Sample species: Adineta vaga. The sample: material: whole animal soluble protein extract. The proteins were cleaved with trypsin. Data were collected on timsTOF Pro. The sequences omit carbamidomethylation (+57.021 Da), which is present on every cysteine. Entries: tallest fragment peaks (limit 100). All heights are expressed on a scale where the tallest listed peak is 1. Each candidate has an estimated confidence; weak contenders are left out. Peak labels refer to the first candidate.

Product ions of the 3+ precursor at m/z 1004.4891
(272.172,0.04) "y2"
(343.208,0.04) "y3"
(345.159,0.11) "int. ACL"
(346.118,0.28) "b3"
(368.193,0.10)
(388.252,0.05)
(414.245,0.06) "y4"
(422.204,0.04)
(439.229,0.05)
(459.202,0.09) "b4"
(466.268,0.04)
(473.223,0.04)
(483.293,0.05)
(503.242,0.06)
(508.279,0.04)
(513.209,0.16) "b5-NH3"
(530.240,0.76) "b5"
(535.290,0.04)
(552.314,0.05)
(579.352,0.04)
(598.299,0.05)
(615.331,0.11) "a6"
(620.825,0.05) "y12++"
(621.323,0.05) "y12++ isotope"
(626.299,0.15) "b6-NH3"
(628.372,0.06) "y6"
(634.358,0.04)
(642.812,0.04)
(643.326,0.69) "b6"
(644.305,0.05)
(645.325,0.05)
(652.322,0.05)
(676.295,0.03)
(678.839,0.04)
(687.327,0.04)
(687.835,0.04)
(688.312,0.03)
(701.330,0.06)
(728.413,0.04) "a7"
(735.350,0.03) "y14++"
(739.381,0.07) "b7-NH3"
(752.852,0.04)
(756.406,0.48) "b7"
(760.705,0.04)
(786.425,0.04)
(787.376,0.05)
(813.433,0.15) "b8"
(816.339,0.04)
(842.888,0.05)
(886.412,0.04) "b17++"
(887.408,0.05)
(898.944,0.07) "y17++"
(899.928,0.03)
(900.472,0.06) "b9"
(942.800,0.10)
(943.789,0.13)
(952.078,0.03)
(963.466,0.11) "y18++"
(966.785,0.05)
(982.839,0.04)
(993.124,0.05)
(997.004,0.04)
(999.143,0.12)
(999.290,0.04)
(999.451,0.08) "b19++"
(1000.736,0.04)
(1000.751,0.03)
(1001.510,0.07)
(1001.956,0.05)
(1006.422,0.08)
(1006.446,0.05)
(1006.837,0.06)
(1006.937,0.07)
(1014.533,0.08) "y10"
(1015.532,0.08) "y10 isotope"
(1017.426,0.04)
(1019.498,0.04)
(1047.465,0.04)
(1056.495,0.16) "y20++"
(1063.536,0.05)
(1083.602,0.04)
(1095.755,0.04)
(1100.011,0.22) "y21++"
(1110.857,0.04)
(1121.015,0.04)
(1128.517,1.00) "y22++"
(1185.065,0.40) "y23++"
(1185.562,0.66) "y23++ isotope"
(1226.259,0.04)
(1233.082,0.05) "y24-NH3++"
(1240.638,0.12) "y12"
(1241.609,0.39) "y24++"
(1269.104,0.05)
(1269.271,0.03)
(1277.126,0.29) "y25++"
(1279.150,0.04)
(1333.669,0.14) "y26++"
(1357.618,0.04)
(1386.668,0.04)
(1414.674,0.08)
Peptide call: NACLAIIGSGEEGNRNDPEPMSATLAAPR (very strong)
Modifications: only the fixed ones
Intensity explained: 70%
Cleavages seen: 16 of 28